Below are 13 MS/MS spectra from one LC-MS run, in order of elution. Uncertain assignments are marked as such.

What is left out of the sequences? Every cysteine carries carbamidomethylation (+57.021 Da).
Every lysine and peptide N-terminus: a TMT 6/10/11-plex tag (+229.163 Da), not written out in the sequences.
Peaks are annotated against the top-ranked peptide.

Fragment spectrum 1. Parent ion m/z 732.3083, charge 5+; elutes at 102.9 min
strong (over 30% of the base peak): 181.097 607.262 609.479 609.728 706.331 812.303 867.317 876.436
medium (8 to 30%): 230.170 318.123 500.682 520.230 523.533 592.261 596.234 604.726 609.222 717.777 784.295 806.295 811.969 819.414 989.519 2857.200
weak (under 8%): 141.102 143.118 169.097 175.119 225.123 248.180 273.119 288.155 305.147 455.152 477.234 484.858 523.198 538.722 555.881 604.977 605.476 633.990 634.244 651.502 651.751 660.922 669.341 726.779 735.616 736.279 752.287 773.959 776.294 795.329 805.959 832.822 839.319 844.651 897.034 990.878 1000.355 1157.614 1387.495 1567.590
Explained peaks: 175.119 -> y1 +R, 520.230 -> y4 +GQC, 607.262 -> y5 +S, 706.331 -> y6 +V, 819.414 -> y7 +L, 876.436 -> y8 +G, 989.519 -> y9 +L, 1157.614 -> y11 +PA, 477.234 -> b2 +SC, 592.261 -> b3 +D, 752.287 -> b4 +C, 867.317 -> b5 +D, 318.123 -> y2-NH3, 839.319 -> a5, 141.102 -> int(PA-CO), 169.097 -> int(PA), 273.119 -> int(GSQ), 455.152 -> int(DSHD), 230.170 -> cleaved tag
Likeliest peptide: SCDCDPM[Oxidation]GSQDGGRCDSHDDPALGLVSGQCR isolated at M+3 (75%); SCDCDP[Oxidation]MGSQDGGRCDSHDDPALGLVSGQCR isolated at M+3 (10%)

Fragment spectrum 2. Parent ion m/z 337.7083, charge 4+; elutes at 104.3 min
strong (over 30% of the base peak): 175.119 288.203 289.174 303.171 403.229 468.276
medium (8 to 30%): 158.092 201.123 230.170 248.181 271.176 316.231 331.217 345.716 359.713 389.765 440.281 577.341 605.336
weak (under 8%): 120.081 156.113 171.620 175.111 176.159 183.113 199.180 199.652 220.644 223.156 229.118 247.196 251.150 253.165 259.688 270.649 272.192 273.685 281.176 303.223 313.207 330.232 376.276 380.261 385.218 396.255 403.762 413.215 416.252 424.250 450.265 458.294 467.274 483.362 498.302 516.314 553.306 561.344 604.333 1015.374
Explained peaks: 175.119 -> y1 +R, 288.203 -> y2 +L, 403.229 -> y3 +D, 516.314 -> y4 +I, 331.217 -> b1 +T, 468.276 -> b2 +H, 605.336 -> b3 +H, 303.171 -> b3++, 359.713 -> b4++ +I, 416.252 -> b5++ +L, 158.092 -> y1-NH3, 271.176 -> y2-NH3, 385.218 -> y3-H2O, 498.302 -> y4-H2O, 450.265 -> b2-H2O, 303.223 -> a1, 577.341 -> a3, 201.123 -> int(ID-CO), 223.156 -> int(HI-CO), 229.118 -> int(ID), 251.150 -> int(HI), 230.170 -> cleaved tag
Likeliest peptide: THHILIDLR isolated at M+1 (99%)
Modifications: only the fixed ones | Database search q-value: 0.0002

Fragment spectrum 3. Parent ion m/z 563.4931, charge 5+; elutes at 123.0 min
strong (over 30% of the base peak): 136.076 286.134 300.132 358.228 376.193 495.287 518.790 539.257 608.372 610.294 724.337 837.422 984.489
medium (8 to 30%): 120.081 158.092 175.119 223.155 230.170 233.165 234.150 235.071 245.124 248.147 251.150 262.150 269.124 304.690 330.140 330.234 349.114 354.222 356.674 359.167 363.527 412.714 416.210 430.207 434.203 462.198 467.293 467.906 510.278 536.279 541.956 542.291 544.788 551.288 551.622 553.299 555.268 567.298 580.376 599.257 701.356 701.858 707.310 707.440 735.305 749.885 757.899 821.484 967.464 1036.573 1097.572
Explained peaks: 175.119 -> y1 +R, 262.150 -> y2 +S, 376.193 -> y3 +N, 539.257 -> y4 +Y, 610.294 -> y5 +A, 724.337 -> y6 +N, 837.422 -> y7 +I, 984.489 -> y8 +F, 1097.572 -> y9 +L, 358.228 -> b1 +Q, 495.287 -> b2 +H, 248.147 -> b2++, 608.372 -> b3 +I, 304.690 -> b3++, 707.440 -> b4 +V, 354.222 -> b4++, 821.484 -> b5 +N, 158.092 -> y1-NH3, 245.124 -> y2-NH3, 359.167 -> y3-NH3, 707.310 -> y6-NH3, 967.464 -> y8-NH3, 330.234 -> a1, 467.293 -> a2, 580.376 -> a3, 223.155 -> int(HI-CO), 251.150 -> int(HI), 120.081 -> Imm-F, 136.076 -> Imm-Y, 230.170 -> cleaved tag
Likeliest peptide: QHIVNDMNP[Oxidation]GNLHLFINAYNSR isolated at M+1 (55%); QHIVNDM[Oxidation]NPGNLHLFINAYNSR isolated at M+1 (30%); something else (15%)

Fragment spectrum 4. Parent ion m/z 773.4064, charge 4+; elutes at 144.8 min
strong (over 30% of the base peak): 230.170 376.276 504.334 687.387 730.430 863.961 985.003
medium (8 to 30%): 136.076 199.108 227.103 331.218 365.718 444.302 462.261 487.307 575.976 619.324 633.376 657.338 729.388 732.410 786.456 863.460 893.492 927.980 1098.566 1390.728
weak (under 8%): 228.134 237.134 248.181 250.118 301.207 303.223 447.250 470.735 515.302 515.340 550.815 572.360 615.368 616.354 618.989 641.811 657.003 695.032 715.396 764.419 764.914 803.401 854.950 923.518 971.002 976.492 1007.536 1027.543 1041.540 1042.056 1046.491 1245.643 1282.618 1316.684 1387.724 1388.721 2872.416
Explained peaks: 376.276 -> y1 +K, 504.334 -> y2 +Q, 633.376 -> y3 +E, 730.430 -> y4 +P, 365.718 -> y4++, 893.492 -> y5 +Y, 447.250 -> y5++, 1007.536 -> y6 +N, 331.218 -> b1 +T, 444.302 -> b2 +L, 515.340 -> b3 +A, 572.360 -> b4 +G, 687.387 -> b5 +D, 786.456 -> b6 +V, 923.518 -> b7 +H, 462.261 -> b7++, 732.410 -> b12++, 863.460 -> b14++ +FD, 575.976 -> b14+++, 927.980 -> b15++ +E, 618.989 -> b15+++, 985.003 -> b16++ +N, 657.003 -> b16+++, 1041.540 -> b17++ +L, 1098.566 -> b18++ +N, 487.307 -> y2-NH3, 615.368 -> y3-H2O, 616.354 -> y3-NH3, 854.950 -> b14-NH3++, 976.492 -> b16-NH3++, 303.223 -> a1, 199.108 -> int(PE-CO), 227.103 -> int(PE), 228.134 -> int(NL), 237.134 -> int(VH), 136.076 -> Imm-Y, 230.170 -> cleaved tag, 619.324 -> b15+++ isotope, 657.338 -> b16+++ isotope, 863.961 -> b14++ isotope
Likeliest peptide: TLAGDVHIVRGDFDENLNYPEQK isolated at M+2 (99%)
Modifications: only the fixed ones | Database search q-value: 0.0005

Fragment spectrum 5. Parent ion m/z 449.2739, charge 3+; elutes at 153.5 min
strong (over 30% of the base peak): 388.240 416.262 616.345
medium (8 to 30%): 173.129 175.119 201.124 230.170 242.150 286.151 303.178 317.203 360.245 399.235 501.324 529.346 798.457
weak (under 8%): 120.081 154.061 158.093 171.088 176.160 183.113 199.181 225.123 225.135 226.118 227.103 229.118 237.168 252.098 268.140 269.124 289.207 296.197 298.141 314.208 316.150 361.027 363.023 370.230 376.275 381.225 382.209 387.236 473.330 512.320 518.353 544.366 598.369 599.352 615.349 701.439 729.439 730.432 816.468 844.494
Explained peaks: 175.119 -> y1 +R, 303.178 -> y2 +Q, 416.262 -> y3 +L, 529.346 -> y4 +I, 844.494 -> y7 +DIS, 317.203 -> b1 +S, 388.240 -> b2 +A, 501.324 -> b3 +I, 616.345 -> b4 +D, 729.439 -> b5 +I, 816.468 -> b6 +S, 158.093 -> y1-NH3, 286.151 -> y2-NH3, 399.235 -> y3-NH3, 512.320 -> y4-NH3, 598.369 -> y5-H2O, 599.352 -> y5-NH3, 370.230 -> b2-H2O, 798.457 -> b6-H2O, 289.207 -> a1, 360.245 -> a2, 473.330 -> a3, 701.439 -> a5, 173.129 -> int(IS-CO), 183.113 -> int(IS-H2O), 201.124 -> int(IS), 229.118 -> int(ID), 242.150 -> int(LQ), 296.197 -> int(ISI-H2O), 298.141 -> int(DIS-H2O), 314.208 -> int(ISI), 316.150 -> int(DIS), 230.170 -> cleaved tag
Likeliest peptide: SAIDISILQR isolated at M+1 (99%)
Modifications: only the fixed ones | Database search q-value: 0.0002

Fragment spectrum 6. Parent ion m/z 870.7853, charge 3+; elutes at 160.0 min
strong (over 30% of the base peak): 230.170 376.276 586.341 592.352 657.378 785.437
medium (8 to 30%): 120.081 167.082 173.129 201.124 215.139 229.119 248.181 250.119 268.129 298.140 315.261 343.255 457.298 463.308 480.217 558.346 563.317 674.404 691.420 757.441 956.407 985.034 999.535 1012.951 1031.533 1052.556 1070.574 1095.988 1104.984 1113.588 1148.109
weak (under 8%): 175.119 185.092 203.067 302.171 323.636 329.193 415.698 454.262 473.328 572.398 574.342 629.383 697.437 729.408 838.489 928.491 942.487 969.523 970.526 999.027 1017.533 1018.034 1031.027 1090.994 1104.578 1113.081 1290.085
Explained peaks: 343.255 -> b1 +L, 457.298 -> b2 +N, 586.341 -> b3 +E, 657.378 -> b4 +A, 785.437 -> b5 +Q, 969.523 -> b7 +PS, 1070.574 -> b8 +T, 1031.027 -> b17++, 215.139 -> y2-H2O, 302.171 -> y3-H2O, 1052.556 -> b8-H2O, 315.261 -> a1, 558.346 -> a3, 629.383 -> a4, 757.441 -> a5, 230.170 -> cleaved tag, 970.526 -> b7 isotope, 1031.533 -> b17++ isotope
Likeliest peptide: LNEAQPSTIATSM[Oxidation]RDSLIDSLT isolated at M+2 (90%)
Modifications: oxidation on M13 | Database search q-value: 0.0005

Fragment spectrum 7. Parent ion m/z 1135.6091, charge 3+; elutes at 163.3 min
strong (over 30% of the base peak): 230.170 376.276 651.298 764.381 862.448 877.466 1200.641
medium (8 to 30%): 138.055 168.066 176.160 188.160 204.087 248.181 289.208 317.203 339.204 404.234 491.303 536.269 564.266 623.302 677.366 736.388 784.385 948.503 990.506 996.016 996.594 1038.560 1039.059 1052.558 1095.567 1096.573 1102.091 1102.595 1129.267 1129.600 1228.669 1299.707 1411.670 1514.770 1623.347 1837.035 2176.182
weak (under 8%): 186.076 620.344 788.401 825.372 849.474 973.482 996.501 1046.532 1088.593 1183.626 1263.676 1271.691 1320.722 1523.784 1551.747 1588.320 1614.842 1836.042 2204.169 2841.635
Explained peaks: 376.276 -> y1 +K, 491.303 -> y2 +D, 620.344 -> y3 +E, 677.366 -> y4 +G, 862.448 -> y6 +GQ, 990.506 -> y7 +Q, 1200.641 -> y9 +PL, 1299.707 -> y10 +V, 1836.042 -> y16, 1263.676 -> y22++, 317.203 -> b1 +S, 404.234 -> b2 +S, 564.266 -> b3 +C, 651.298 -> b4 +S, 764.381 -> b5 +L, 877.466 -> b6 +I, 948.503 -> b7 +A, 1095.567 -> b8 +F, 1411.670 -> b11 +NSD, 784.385 -> b12++ +R, 996.016 -> b17++, 1052.558 -> b18++ +I, 1102.091 -> b19++ +V, 788.401 -> y5-NH3, 973.482 -> y7-NH3, 1183.626 -> y9-NH3, 2176.182 -> y19-H2O, 1088.593 -> y19-H2O++, 289.208 -> a1, 536.269 -> a3, 623.302 -> a4, 736.388 -> a5, 849.474 -> a6, 1129.267 -> precursor-NH3+++, 339.204 -> int(PLQ), 230.170 -> cleaved tag, 1096.573 -> b8 isotope, 1102.595 -> b19++ isotope, 1129.600 -> precursor-NH3+++ isotope, 1837.035 -> y16 isotope
Likeliest peptide: SSCSLIAFNSDRPGVLGIVPLQGQGEDK isolated at M+2 (99%)
Modifications: only the fixed ones | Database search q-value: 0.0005

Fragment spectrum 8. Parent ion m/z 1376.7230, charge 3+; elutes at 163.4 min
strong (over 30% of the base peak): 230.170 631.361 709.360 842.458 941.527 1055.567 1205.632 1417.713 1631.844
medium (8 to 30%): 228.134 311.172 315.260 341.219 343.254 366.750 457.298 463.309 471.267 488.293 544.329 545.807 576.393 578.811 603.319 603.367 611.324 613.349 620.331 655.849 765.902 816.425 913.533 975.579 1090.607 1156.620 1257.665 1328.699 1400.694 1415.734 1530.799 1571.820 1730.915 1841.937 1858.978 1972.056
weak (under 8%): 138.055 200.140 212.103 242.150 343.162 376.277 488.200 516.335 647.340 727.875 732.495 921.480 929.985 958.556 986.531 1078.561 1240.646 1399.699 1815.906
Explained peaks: 376.277 -> y1 +K, 463.309 -> y2 +S, 576.393 -> y3 +L, 732.495 -> y4 +R, 366.750 -> y4++, 975.579 -> y6 +NE, 488.293 -> y6++, 1090.607 -> y7 +D, 545.807 -> y7++, 1205.632 -> y8 +D, 603.319 -> y8++, 1417.713 -> y10 +PD, 709.360 -> y10++, 1530.799 -> y11 +I, 765.902 -> y11++, 1631.844 -> y12 +T, 816.425 -> y12++, 1730.915 -> y13 +V, 1858.978 -> y14 +Q, 929.985 -> y14++, 1972.056 -> y15 +I, 986.531 -> y15++, 343.254 -> b1 +I, 457.298 -> b2 +N, 544.329 -> b3 +S, 631.361 -> b4 +S, 842.458 -> b6 +PN, 941.527 -> b7 +V, 1055.567 -> b8 +N, 1156.620 -> b9 +T, 1257.665 -> b10 +T, 1328.699 -> b11 +A, 1415.734 -> b12 +S, 1571.820 -> b14 +GV, 1815.906 -> b16 +ED, 958.556 -> y6-NH3, 1399.699 -> y10-H2O, 1400.694 -> y10-NH3, 1841.937 -> y14-NH3, 921.480 -> y14-NH3++, 613.349 -> b4-H2O, 1240.646 -> b10-NH3, 315.260 -> a1, 516.335 -> a3, 603.367 -> a4, 913.533 -> a7, 200.140 -> int(LN-CO), 212.103 -> int(PN), 228.134 -> int(LN), 242.150 -> int(IQ), 311.172 -> int(PNV), 341.219 -> int(LNI), 343.162 -> int(DLN), 230.170 -> cleaved tag
Likeliest peptide: INSSPNVNTTASGVEDLNIIQVTIPDDDNERLSK isolated at M+1 (99%)
Modifications: only the fixed ones | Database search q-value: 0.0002

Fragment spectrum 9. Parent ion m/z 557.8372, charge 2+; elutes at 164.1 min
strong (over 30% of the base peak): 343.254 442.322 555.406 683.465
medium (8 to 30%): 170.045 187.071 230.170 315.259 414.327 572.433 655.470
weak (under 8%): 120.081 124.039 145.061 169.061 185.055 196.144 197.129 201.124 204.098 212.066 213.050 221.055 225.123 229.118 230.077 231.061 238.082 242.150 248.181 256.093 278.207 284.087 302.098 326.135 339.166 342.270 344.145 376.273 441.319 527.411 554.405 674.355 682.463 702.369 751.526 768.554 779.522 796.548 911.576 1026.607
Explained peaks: 204.098 -> y2 +NA, 343.254 -> b1 +I, 442.322 -> b2 +V, 555.406 -> b3 +L, 683.465 -> b4 +Q, 796.548 -> b5 +I, 911.576 -> b6 +D, 187.071 -> y2-NH3, 302.098 -> y3-NH3, 779.522 -> b5-NH3, 315.259 -> a1, 414.327 -> a2, 527.411 -> a3, 655.470 -> a4, 768.554 -> a5, 201.124 -> int(ID-CO), 229.118 -> int(ID), 230.077 -> int(DN), 242.150 -> int(LQ), 230.170 -> cleaved tag
Likeliest peptide: IVLQIDNA (95%)
Modifications: only the fixed ones | Error: +0.2 ppm | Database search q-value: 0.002

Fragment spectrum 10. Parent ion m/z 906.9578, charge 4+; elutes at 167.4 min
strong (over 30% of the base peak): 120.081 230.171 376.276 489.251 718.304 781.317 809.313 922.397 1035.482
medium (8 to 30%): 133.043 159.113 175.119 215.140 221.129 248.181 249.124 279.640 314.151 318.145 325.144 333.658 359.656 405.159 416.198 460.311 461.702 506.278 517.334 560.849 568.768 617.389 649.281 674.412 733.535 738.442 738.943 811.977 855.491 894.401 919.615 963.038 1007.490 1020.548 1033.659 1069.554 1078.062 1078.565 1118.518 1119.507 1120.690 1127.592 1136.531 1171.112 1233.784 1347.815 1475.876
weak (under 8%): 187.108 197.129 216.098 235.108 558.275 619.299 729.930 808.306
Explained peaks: 376.276 -> y1 +K, 733.535 -> y2 +K, 919.615 -> y3 +W, 460.311 -> y3++, 1033.659 -> y4 +N, 517.334 -> y4++, 1120.690 -> y5 +S, 560.849 -> y5++, 1233.784 -> y6 +L, 617.389 -> y6++, 1347.815 -> y7 +N, 674.412 -> y7++, 1475.876 -> y8 +Q, 738.442 -> y8++, 811.977 -> y9++ +F, 855.491 -> y10++ +S, 963.038 -> y12++ +SQ, 1020.548 -> y13++ +D, 1078.062 -> y14++ +D, 1127.592 -> y15++ +V, 1171.112 -> y16++ +S, 489.251 -> b3 +GSD, 649.281 -> b4 +C, 809.313 -> b5 +C, 922.397 -> b6 +L, 1035.482 -> b7 +L, 1136.531 -> b8 +T, 729.930 -> y8-NH3++, 1069.554 -> y14-NH3++, 1118.518 -> b8-H2O, 781.317 -> a5, 894.401 -> a6, 1007.490 -> a7, 159.113 -> int(SV-CO), 187.108 -> int(SV), 197.129 -> int(LT-H2O), 215.140 -> int(LT), 216.098 -> int(SQ), 221.129 -> int(TF-CO), 235.108 -> int(FS), 249.124 -> int(TF), 120.081 -> Imm-F, 133.043 -> Imm-C(cam), 230.171 -> cleaved tag, 738.943 -> y8++ isotope, 1078.565 -> y14++ isotope
Likeliest peptide: GSDCCLLTFSVDDSQSFQNLSNWKK isolated at M+1 (99%)
Modifications: only the fixed ones | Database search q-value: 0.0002

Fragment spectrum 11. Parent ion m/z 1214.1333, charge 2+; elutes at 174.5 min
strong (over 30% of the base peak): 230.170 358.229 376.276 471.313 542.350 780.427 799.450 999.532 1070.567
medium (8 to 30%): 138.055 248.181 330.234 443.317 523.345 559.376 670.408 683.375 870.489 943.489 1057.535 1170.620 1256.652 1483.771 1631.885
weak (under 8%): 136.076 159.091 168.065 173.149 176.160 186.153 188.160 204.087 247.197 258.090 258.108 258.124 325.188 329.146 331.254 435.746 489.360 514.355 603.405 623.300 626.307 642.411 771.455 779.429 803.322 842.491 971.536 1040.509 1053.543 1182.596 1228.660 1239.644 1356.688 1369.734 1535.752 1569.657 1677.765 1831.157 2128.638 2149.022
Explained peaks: 376.276 -> y1 +K, 523.345 -> y2 +F, 683.375 -> y3 +C, 780.427 -> y4 +P, 943.489 -> y5 +Y, 1057.535 -> y6 +N, 1170.620 -> y7 +L, 1356.688 -> y8 +W, 358.229 -> b1 +Q, 471.313 -> b2 +L, 542.350 -> b3 +A, 670.408 -> b4 +Q, 799.450 -> b5 +E, 870.489 -> b6 +A, 999.532 -> b7 +E, 1070.567 -> b8 +A, 1256.652 -> b9 +W, 1369.734 -> b10 +L, 1483.771 -> b11 +N, 1040.509 -> y6-NH3, 1053.543 -> b8-NH3, 330.234 -> a1, 443.317 -> a2, 514.355 -> a3, 642.411 -> a4, 771.455 -> a5, 842.491 -> a6, 971.536 -> a7, 1228.660 -> a9, 258.090 -> int(PC), 258.108 -> int(QE), 258.124 -> int(AW), 329.146 -> int(AQE), 136.076 -> Imm-Y, 159.091 -> Imm-W, 230.170 -> cleaved tag
Likeliest peptide: QLAQEAEAWLNYPCFK isolated at M+1 (99%)
Modifications: only the fixed ones | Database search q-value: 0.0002

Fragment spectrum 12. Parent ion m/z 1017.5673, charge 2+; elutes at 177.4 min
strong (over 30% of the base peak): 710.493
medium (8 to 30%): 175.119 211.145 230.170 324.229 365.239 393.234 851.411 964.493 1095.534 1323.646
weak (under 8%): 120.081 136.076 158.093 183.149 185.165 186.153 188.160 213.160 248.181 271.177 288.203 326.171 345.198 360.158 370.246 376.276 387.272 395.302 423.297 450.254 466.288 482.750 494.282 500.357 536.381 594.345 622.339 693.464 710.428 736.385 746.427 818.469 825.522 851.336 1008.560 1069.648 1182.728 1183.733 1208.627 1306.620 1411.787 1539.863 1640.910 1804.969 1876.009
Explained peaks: 175.119 -> y1 +R, 288.203 -> y2 +L, 387.272 -> y3 +V, 500.357 -> y4 +I, 710.493 -> y6 +PL, 825.522 -> y7 +D, 1069.648 -> y9 +MI, 1182.728 -> y10 +L, 1411.787 -> y12 +ND, 1539.863 -> y13 +Q, 1640.910 -> y14 +T, 393.234 -> b1 +Y, 494.282 -> b2 +T, 622.339 -> b3 +Q, 736.385 -> b4 +N, 851.411 -> b5 +D, 964.493 -> b6 +L, 1095.534 -> b7 +M, 1208.627 -> b8 +I, 1323.646 -> b9 +D, 158.093 -> y1-NH3, 271.177 -> y2-NH3, 370.246 -> y3-NH3, 693.464 -> y6-NH3, 1306.620 -> b9-NH3, 365.239 -> a1, 466.288 -> a2, 594.345 -> a3, 1008.560 -> precursor-NH3++, 183.149 -> int(PL-CO), 185.165 -> int(IV-CO), 211.145 -> int(PL), 213.160 -> int(IV), 324.229 -> int(PLI), 326.171 -> int(IDP), 360.158 -> int(DLM), 423.297 -> int(PLIV), 536.381 -> int(PLIVL), 136.076 -> Imm-Y, 230.170 -> cleaved tag, 1183.733 -> y10 isotope
Likeliest peptide: YTQNDLMIDPLIVLR isolated at M+1 (99%)
Modifications: only the fixed ones | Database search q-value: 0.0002

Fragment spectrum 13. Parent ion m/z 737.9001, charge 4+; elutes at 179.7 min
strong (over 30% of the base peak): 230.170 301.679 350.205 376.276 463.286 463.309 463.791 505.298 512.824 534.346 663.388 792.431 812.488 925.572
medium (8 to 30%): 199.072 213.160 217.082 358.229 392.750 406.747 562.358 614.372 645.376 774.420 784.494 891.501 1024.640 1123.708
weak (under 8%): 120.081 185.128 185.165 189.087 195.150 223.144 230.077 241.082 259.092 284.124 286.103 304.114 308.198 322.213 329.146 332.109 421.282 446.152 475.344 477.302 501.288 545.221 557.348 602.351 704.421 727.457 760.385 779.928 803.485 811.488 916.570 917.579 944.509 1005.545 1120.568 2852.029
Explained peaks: 376.276 -> y1 +K, 463.309 -> y2 +S, 534.346 -> y3 +A, 663.388 -> y4 +E, 792.431 -> y5 +E, 891.501 -> y6 +V, 1005.545 -> y7 +N, 1120.568 -> y8 +D, 358.229 -> b1 +Q, 505.298 -> b2 +F, 602.351 -> b3 +P, 812.488 -> b5 +PI, 925.572 -> b6 +L, 1024.640 -> b7 +V, 1123.708 -> b8 +V, 645.376 -> y4-H2O, 774.420 -> y5-H2O, 477.302 -> a2, 784.494 -> a5, 185.128 -> int(LA), 185.165 -> int(LV-CO), 189.087 -> int(SE-CO), 199.072 -> int(SE-H2O), 213.160 -> int(LV), 217.082 -> int(SE), 230.077 -> int(DN), 241.082 -> int(EE-H2O), 259.092 -> int(EE), 286.103 -> int(SSE-H2O), 304.114 -> int(SSE), 308.198 -> int(PPI), 329.146 -> int(DNV), 332.109 -> int(SED), 421.282 -> int(PPIL), 446.152 -> int(SEDN), 120.081 -> Imm-F, 230.170 -> cleaved tag
Likeliest peptide: QFPPILVVLASSESEDNVEEASK isolated at M+2 (99%)
Modifications: only the fixed ones | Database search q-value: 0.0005

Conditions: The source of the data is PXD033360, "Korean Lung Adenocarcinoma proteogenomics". Taxon: Homo sapiens. Cleaved with trypsin. Spectra from Q Exactive, fragmentation method HCD.